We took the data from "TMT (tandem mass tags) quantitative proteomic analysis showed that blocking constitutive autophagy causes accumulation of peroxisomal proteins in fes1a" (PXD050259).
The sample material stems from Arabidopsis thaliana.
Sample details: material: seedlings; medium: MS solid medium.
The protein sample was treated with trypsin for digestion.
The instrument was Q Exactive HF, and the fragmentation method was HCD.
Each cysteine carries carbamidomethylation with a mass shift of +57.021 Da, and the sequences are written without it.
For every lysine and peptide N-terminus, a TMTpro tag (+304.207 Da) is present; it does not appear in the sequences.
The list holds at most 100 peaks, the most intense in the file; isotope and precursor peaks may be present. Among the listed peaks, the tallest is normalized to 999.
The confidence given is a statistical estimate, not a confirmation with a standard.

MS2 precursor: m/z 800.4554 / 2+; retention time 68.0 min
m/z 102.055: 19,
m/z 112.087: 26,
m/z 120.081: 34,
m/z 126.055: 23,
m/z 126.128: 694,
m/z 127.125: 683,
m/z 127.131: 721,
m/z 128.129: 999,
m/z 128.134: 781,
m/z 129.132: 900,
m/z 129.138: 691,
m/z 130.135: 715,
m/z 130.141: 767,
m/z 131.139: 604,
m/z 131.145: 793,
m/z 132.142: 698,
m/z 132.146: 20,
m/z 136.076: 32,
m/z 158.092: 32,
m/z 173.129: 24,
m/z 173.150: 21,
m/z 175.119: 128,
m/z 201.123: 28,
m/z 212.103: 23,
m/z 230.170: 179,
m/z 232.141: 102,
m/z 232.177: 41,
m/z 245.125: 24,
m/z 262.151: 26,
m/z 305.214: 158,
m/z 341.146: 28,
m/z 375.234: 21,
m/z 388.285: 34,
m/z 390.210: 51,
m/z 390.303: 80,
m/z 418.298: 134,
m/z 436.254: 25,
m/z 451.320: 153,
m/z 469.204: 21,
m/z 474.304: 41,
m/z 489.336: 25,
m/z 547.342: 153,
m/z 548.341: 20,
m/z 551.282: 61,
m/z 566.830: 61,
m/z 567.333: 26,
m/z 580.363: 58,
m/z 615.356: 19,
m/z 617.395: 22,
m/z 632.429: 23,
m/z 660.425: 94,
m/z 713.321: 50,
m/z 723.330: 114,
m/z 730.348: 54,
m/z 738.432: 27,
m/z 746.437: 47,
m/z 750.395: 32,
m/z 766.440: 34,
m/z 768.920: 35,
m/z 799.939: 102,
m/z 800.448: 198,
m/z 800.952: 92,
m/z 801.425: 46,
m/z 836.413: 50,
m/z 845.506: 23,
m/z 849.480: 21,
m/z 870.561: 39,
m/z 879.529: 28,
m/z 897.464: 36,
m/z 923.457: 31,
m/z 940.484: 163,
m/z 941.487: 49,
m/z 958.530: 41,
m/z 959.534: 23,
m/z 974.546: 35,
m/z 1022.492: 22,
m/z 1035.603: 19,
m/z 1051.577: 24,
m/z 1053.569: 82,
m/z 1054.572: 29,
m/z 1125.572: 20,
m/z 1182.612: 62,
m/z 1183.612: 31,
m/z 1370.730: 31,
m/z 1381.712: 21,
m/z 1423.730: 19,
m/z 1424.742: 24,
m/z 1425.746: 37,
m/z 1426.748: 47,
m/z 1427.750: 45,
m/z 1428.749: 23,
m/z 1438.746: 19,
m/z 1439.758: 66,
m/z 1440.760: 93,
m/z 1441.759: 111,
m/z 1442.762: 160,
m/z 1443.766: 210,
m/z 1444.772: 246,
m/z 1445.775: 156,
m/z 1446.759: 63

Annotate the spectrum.
102.055,immonium E
112.087,immonium R-NH3
126.128,tag reporter
127.125,tag reporter
127.131,tag reporter
128.129,tag reporter
128.134,tag reporter
129.132,tag reporter
129.138,tag reporter
130.135,tag reporter
130.141,tag reporter
131.139,tag reporter
131.145,tag reporter
132.142,tag reporter
132.146,tag reporter
158.092,y1-NH3
175.119,y1
245.125,y2-NH3
262.151,y2
305.214,whole tag
341.146,int. PNE
390.210,y3
390.303,a1
418.298,b1
469.204,int. PNEQ
547.342,b2
548.341,b2 isotope
551.282,int. PLPNE
632.429,a3
660.425,b3
713.321,y6-NH3
730.348,y6
870.561,b5
923.457,y8-NH3
940.484,y8
941.487,y8 isotope
1053.569,y9
1054.572,y9 isotope
1182.612,y10
1183.612,y10 isotope

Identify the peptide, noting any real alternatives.
IEIPLPNEQSR 99%

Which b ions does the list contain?
b1, b2, b3 and b5.

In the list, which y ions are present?
y1, y2, y3, y6, y8, y9 and y10.